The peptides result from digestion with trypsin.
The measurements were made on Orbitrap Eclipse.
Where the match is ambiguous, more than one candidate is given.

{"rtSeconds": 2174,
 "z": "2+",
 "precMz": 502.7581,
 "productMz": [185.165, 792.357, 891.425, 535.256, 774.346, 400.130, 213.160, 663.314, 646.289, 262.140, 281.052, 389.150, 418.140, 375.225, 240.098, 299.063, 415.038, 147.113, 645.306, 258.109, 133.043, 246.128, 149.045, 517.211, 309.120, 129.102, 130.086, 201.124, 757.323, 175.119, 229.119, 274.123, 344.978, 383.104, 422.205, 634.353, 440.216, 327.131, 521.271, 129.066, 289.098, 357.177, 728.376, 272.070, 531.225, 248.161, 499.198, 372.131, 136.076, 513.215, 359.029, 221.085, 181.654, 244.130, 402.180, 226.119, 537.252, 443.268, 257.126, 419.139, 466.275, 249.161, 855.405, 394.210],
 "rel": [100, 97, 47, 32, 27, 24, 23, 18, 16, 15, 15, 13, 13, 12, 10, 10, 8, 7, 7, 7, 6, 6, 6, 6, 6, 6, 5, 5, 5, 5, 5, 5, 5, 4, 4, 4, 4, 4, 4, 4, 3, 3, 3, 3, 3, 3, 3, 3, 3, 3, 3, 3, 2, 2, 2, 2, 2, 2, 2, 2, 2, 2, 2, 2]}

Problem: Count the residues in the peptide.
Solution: The peptide has 8 residues.

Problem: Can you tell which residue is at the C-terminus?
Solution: Lysine [K].

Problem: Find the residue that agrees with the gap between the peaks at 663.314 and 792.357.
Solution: The two peaks differ by 129.043; this matches glutamate (E), residue mass 129.043.

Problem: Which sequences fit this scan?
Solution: IVEQC(+57.02)LDK
Confidence in the match: 99%

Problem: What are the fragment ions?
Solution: 185.165 = a2, 792.357 = y6, 891.425 = y7, 535.256 = y4, 774.346 = y6-H2O, 400.130 = int EQC(+57.02)-H2O, 213.160 = b2, 663.314 = y5, 646.289 = y5-NH3, 262.140 = y2, 389.150 = int C(+57.02)LD, 418.140 = int EQC(+57.02), 375.225 = y3, 240.098 = int EQ-H2O, 147.113 = y1, 645.306 = y5-H2O, 258.109 = int EQ, 133.043 = imm C(cam), 246.128 = int C(+57.02)L-CO, 517.211 = int VEQC(+57.02), 129.102 = y1-H2O, 130.086 = y1-NH3, 201.124 = int VE-CO, 229.119 = int VE, 274.123 = int C(+57.02)L, 289.098 = int QC(+57.02), 357.177 = int VEQ, 531.225 = int EQC(+57.02)L, 244.130 = y2-H2O, 402.180 = int QC(+57.02)L

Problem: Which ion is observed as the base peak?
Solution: m/z 185.165: a2, the first 2 residues (IV), charge 1+, minus CO.

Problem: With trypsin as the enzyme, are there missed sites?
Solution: No missed sites.

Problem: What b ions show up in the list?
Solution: b2.

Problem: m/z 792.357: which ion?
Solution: It is y6 at m/z 792.357: the last 6 residues (EQCLDK), charge 1+.